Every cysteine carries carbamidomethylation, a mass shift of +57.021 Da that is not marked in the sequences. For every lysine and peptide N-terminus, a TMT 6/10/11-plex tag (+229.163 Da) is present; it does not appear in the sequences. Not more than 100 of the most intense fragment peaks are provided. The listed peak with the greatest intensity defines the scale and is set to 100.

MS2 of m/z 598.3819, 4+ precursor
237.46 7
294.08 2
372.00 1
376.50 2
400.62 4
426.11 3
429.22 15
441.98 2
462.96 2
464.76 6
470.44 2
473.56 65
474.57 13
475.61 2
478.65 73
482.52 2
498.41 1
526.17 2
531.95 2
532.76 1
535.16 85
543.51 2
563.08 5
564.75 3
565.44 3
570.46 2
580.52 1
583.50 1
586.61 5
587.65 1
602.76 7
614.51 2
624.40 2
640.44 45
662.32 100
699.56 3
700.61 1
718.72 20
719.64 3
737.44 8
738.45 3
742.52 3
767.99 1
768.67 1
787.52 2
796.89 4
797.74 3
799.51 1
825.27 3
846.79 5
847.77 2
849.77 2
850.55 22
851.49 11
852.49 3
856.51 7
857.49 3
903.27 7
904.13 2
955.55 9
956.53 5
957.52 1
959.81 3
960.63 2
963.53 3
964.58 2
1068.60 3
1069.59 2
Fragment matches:
376.50: y1 +K
473.56: y2 +P
699.56: y4 +LL
662.32: y10^2+
718.72: y11^2+ +L
825.27: y14^2+ +GGV
614.51: b4
742.52: b5 +Q
856.51: b7 +GG
429.22: b7^2+
955.55: b8 +V
478.65: b8^2+
1068.60: b9 +L
535.16: b9^2+
846.79: b15^2+
903.27: b16^2+ +L
959.81: b17^2+ +L
474.57: y2 isotope
700.61: y4 isotope
857.49: b7 isotope
956.53: b8 isotope
1069.59: b9 isotope
Best candidate: VTIAQGGVLPN[Deamidated]IQAVLLPK, low or VTIAQGGVLPNIQ[Deamidated]AVLLPK, low
Neutral mass: 2389.498 Da

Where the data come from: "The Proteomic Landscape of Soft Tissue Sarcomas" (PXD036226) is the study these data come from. Organism(s): Homo sapiens. Experimental condition: material: formalin-fixed paraffin-embedded tumour tissue; clinical group: soft tissue sarcoma; mixed: 10 sarcoma patient samples plus pooled reference; fraction: high-pH fraction 04. The protease used was trypsin. The fragmentation method was CID, and the measurements were made on Orbitrap Fusion Lumos. Fragments were measured at unit resolution, so match them within 0.5 m/z.